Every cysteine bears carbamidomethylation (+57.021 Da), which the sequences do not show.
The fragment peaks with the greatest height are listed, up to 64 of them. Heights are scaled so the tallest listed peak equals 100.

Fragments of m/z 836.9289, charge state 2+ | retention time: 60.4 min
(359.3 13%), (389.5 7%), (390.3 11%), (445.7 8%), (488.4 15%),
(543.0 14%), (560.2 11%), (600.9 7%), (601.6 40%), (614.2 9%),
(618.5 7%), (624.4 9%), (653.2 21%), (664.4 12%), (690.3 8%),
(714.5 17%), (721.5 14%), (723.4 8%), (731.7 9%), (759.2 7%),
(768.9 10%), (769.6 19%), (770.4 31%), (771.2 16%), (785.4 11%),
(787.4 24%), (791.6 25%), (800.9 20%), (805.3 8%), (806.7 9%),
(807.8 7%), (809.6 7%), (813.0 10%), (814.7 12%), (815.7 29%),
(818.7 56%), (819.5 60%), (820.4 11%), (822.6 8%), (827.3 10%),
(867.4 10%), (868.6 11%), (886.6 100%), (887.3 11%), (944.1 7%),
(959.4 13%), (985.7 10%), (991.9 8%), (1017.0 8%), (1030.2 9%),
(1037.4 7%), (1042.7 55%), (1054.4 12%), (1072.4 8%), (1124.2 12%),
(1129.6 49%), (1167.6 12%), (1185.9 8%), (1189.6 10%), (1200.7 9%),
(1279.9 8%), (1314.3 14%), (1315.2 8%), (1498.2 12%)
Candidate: GADDNASGVATILEALR
Reliability: 0.99
Lower-ranked matches: -
PTMs: none; Theoretical neutral mass: 1671.8428 Da; Error: +0.3 ppm; Explained intensity: 44%; Cleavages seen: 9 of 16; Measured neutral mass: 1671.843 Da; Residues the ladder does not order: G1-N5, E14-R17
Fragment matches: 359.3 y3 or b4; 488.4 y4; 600.9 y12^2+; 601.6 y5; 614.2 b7-NH3; 714.5 y6; 770.4 b9-NH3; 787.4 b9; 815.7 y7; 868.6 y8-H2O; 886.6 y8; 959.4 b11; 985.7 y9; 1042.7 y10; 1072.4 b12; 1129.6 y11; 1167.6 b13-H2O; 1185.9 b13; 1200.7 y12

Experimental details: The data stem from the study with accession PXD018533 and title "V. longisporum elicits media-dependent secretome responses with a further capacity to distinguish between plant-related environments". The sample derives from Verticillium longisporum. The sample: strain: Vl43; material: culture supernatant (exoproteome); medium: simulated xylem medium; time: 4 days in test medium after 4 days pre-culture. Digestion of the proteins employed trypsin. Measured on LTQ Orbitrap Velos (CID). MS2 resolution: low (0.5 m/z tolerance).